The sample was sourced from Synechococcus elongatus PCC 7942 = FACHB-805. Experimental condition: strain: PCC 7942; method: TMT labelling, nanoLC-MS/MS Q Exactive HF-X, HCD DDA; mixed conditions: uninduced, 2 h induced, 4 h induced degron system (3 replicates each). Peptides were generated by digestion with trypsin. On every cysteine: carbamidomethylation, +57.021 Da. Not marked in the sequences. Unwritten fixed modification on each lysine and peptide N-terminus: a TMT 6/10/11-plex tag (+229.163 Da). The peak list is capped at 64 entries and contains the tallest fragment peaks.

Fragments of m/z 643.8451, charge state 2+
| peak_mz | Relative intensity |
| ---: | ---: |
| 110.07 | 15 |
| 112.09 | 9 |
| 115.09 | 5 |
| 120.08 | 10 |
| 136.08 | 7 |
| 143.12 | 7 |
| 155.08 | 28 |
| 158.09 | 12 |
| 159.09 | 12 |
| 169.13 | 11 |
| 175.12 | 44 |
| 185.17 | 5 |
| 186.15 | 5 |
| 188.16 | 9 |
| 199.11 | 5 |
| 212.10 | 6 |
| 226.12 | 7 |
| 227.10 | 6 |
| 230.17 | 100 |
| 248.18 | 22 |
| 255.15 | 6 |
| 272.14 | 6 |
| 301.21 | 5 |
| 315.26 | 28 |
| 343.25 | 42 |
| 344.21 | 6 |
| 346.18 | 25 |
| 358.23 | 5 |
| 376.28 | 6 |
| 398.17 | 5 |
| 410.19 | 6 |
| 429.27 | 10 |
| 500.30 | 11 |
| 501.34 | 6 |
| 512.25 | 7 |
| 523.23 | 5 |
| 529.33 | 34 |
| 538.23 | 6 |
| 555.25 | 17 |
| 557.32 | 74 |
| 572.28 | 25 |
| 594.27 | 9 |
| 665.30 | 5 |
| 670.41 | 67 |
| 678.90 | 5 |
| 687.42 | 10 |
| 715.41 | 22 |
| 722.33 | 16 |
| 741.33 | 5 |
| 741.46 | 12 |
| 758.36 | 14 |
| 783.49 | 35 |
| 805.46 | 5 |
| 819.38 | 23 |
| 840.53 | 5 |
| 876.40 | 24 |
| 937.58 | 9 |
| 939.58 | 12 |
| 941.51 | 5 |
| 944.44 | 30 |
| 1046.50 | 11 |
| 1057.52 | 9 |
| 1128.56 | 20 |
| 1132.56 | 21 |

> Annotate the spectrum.
175.12 y1 +R | 346.18 y3 +GN | 572.28 y5 +PE | 758.36 y6 +W | 944.44 y7 +W | 343.25 b1 +I | 529.33 b2 +W | 715.41 b3 +W | 941.51 b5 +PE | 158.09 y1-NH3 | 272.14 y2-NH3 | 555.25 y5-NH3 | 741.33 y6-NH3 | 315.26 a1 | 501.34 a2 | 687.42 a3 | 398.17 int PEGN | 112.09 imm. R-NH3 | 159.09 imm. W | 230.17 tag ion

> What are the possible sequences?
IWWPEGNR
Chance of being right: 0.99
Another precursor seems to contribute: AGAAGILVGIGPGAACTSR (3+), giving 358.23 b2 | 429.27 b3 | 500.30 b4 | 523.23 y4 | 557.32 b5 | 594.27 y5 | 665.30 y6 | 670.41 b6 | 722.33 y7 | 783.49 b7 | 819.38 y8 | 876.40 y9 | 939.58 b9 | 1046.50 y11